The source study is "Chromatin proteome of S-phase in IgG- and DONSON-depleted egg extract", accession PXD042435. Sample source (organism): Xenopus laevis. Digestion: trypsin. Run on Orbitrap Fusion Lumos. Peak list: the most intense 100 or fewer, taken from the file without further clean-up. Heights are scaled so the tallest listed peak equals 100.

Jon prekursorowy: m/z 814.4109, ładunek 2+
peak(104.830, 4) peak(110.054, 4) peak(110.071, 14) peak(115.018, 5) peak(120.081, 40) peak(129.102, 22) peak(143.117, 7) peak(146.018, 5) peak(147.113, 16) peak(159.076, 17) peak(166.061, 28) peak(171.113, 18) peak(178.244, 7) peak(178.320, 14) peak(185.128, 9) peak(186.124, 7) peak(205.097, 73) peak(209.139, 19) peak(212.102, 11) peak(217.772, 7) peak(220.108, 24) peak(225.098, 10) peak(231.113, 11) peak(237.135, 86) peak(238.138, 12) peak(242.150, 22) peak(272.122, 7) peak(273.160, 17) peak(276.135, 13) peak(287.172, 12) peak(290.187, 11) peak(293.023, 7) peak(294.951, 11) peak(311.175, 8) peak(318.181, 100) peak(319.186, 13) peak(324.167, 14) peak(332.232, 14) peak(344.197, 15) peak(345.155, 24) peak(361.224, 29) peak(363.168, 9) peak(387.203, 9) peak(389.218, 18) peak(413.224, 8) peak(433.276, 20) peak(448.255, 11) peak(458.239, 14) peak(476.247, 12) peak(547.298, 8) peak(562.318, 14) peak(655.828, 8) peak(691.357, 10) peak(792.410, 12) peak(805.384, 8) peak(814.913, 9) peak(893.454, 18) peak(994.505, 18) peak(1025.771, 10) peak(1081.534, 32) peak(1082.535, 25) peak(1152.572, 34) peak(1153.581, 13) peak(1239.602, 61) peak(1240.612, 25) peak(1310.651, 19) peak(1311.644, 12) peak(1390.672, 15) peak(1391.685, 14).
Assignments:
- 147.113: y1 +K
- 332.232: y3 +GK
- 433.276: y4 +T
- 562.318: y5 +E
- 691.357: y6 +E
- 792.410: y7 +T
- 893.454: y8 +T
- 994.505: y9 +T
- 1081.534: y10 +S
- 1152.572: y11 +A
- 1239.602: y12 +S
- 1310.651: y13 +A
- 655.828: y13++
- 205.097: b2 +FG
- 318.181: b3 +L
- 389.218: b4 +A
- 476.247: b5 +S
- 129.102: y1-H2O
- 458.239: b5-H2O
- 290.187: a3
- 361.224: a4
- 448.255: a5
- 143.117: int GL-CO
- 159.076: int AS
- 171.113: int GL
- 185.128: int LA
- 186.124: int GK
- 242.150: int GLA
- 287.172: int TGK
- 120.081: immonium F
- 319.186: b3 isotope
- 1082.535: y10 isotope
- 1153.581: y11 isotope
- 1240.612: y12 isotope
- 1311.644: y13 isotope
Ranked matches: {"FGLASASTTTEETGKK": "secure"}
Calculated mass: 1626.8101 Da | Bond coverage: 13 of 15 | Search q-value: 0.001